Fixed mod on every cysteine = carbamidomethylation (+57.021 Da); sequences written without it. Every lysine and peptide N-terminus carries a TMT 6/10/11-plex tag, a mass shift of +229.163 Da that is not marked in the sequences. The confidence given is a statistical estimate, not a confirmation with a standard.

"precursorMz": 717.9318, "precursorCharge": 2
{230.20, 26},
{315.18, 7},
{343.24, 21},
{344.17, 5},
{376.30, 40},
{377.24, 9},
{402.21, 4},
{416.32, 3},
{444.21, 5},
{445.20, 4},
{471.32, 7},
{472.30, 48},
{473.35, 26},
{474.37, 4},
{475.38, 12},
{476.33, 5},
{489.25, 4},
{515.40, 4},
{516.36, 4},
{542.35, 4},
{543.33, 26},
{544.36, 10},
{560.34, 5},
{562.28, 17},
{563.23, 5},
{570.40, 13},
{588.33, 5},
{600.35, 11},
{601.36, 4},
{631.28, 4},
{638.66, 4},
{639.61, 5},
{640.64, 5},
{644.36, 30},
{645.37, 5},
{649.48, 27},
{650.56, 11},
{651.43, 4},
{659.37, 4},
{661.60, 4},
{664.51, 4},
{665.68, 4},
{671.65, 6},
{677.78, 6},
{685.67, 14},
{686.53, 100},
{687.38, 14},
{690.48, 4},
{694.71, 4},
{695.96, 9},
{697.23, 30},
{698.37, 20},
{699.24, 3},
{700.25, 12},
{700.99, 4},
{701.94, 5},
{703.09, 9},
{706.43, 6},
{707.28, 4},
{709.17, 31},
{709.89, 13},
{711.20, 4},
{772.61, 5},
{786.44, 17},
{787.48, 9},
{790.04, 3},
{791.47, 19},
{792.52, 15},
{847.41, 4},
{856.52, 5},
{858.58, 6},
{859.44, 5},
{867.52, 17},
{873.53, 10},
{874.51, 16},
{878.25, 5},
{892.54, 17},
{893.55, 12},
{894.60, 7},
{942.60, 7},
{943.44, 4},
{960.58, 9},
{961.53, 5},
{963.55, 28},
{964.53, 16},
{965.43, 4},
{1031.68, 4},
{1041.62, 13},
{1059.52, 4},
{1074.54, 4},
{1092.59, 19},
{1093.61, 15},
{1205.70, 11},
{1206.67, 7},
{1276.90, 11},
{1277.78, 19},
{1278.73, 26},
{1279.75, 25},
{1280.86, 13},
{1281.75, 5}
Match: LEATAASSVK (very high, 99%)
PTMs: only the fixed ones; Intensity explained: 44%; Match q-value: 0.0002; Protein match: Anillin (ANLN, Q9NQW6); Position in protein: 134-143; Measured neutral mass: 1433.849 Da
Identified fragments: 315.18 a1 | 343.24 b1 | 376.30 y1 | 377.24 y1 M+1 | 444.21 a2 | 472.30 b2 | 475.38 y2 | 515.40 a3 | 543.33 b3 | 562.28 y3 | 563.23 y3 M+1 | 644.36 b4 | 645.37 b4 M+1 | 649.48 y4 | 650.56 y4 M+1 | 709.17 parent-H2O^2+ | 786.44 b6 | 787.48 b6 M+1 | 791.47 y6 | 873.53 b7 | 874.51 y7-H2O | 892.54 y7 | 893.55 y7 M+1 | 960.58 b8 | 961.53 b8 M+1 | 963.55 y8 | 964.53 y8 M+1 | 1041.62 b9-H2O | 1059.52 b9 | 1074.54 y9-H2O | 1092.59 y9 | 1093.61 y9 M+1

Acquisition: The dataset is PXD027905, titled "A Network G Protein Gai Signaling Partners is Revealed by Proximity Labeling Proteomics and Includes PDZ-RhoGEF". Sample: Homo sapiens. Enzyme: trypsin. Acquisition details: instrument Orbitrap Fusion, fragmentation CID. Fragment tolerance: 0.5 m/z.